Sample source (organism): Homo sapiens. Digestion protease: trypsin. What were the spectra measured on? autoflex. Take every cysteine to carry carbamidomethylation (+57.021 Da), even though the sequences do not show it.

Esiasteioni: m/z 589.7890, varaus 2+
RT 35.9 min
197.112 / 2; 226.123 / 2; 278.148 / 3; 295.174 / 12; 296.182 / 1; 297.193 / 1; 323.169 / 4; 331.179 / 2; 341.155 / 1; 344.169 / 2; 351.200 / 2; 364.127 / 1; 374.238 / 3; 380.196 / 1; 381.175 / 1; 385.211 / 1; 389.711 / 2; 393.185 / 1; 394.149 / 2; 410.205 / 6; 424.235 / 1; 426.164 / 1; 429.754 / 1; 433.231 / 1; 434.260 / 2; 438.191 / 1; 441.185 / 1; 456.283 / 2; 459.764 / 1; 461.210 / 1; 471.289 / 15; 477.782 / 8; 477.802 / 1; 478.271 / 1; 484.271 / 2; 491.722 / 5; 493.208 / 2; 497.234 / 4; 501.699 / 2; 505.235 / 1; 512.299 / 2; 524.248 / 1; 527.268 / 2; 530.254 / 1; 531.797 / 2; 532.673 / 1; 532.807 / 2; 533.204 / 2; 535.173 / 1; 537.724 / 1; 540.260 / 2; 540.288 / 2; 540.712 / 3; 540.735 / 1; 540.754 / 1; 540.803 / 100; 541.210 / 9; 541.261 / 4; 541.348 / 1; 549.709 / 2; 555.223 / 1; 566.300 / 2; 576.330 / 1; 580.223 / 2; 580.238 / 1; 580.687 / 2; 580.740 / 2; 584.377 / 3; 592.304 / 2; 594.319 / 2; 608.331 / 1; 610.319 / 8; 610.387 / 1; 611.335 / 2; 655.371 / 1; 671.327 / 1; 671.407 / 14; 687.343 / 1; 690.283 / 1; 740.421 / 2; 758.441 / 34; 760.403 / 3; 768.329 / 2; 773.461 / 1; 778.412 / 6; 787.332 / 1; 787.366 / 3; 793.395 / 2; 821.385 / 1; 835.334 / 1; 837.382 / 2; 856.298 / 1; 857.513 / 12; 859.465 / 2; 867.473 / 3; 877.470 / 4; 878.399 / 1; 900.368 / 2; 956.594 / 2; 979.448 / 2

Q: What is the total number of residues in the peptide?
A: 12 residues long.

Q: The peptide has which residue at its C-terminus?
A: Lysine, symbol K.

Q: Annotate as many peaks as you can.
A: 374.238 = y4, 471.289 = y5 +P, 584.377 = y6 +L, 671.407 = y7 +S, 758.441 = y8 +S, 857.513 = y9 +V, 477.782 = y10++ +P, 740.421 = y8-H2O, 512.299 = y11-H3PO4++, 323.169 = b4-H3PO4, 410.205 = b5-H3PO4, 497.234 = b6-H3PO4, 610.319 = b7-H3PO4, 690.283 = b7-H2O, 787.332 = b8-H2O, 778.412 = b9-H3PO4, 877.470 = b10-H3PO4, 540.803 = precursor-H3PO4++, 364.127 = int(S(+79.97)PV), 484.271 = int(PVSSL)

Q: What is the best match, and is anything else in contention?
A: GS(+79.97)PVSSLPAVGK
Certainty: very high
Competing matches: none

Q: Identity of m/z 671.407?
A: You are looking at y7 at m/z 671.407, which corresponds to the last 7 residues (SLPAVGK), charge 1+.

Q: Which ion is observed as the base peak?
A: At m/z 540.803 the ion is precursor-H3PO4++, which denotes the whole peptide after loss of phosphoric acid.

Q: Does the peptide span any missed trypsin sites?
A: Missed sites: 0.

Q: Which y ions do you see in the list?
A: y4, y5, y6, y7, y8, y9 and y10.